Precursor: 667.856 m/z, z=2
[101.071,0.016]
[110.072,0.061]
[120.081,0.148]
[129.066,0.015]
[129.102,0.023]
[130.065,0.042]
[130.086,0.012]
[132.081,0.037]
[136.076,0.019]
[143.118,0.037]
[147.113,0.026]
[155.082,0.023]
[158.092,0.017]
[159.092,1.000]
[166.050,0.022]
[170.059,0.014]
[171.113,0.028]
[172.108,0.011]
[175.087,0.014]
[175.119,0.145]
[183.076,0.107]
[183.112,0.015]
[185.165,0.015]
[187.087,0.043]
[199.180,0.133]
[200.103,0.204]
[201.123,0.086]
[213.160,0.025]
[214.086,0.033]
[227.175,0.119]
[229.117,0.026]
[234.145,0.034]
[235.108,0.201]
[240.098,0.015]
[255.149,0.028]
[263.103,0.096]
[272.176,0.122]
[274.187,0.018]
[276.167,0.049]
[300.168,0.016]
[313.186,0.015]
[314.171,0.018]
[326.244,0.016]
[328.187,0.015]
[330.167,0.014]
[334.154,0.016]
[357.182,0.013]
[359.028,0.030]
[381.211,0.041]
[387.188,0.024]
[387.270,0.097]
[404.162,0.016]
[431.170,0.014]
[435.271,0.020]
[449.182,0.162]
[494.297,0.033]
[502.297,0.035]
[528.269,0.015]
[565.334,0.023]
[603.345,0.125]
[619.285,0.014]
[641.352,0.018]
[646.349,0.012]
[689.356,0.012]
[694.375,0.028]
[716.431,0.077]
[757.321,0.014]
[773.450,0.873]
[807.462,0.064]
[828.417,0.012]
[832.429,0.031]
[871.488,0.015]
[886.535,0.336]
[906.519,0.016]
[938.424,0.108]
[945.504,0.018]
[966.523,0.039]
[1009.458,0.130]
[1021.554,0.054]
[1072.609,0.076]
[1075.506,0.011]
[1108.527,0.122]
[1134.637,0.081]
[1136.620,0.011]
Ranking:
* DFWIGITDIVR (high)
Modifications: none
Molecular formula: C63H95N15O17
Monoisotopic mass: 1333.7030 Da
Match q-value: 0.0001
From protein: C-type lectin domain family 3 member A (clec3a, A0A2R8Q4Q2)
Observed mass: 1333.697 Da
Fragment matches: 120.081 is imm F; 143.118 is internal IG-CO; 158.092 is y(1)-NH3; 159.092 is imm W; 171.113 is internal IG; 175.119 is y(1); 185.165 is internal IV-CO; 201.123 is internal DI-CO; 213.160 is internal IV; 229.117 is internal DI; 235.108 is a(2); 263.103 is b(2); 272.176 is internal WI-CO; 274.187 is y(2); 300.168 is internal WI; 328.187 is internal DIV; 330.167 is internal ITD; 334.154 is internal FW; 387.188 is internal GITD; 387.270 is y(3); 431.170 is b(3)-H2O; 449.182 is b(3); 502.297 is y(4); 603.345 is y(5); 619.285 is b(5); 716.431 is y(6); 773.450 is y(7); 886.535 is y(8); 1072.609 is y(9)

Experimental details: The sample was sourced from Danio rerio. Experimental condition: material: larval heads. The enzyme used for digestion was trypsin. The instrument in this experiment was Q Exactive. Fragments with a clear isotope pattern were recalculated as singly charged ions.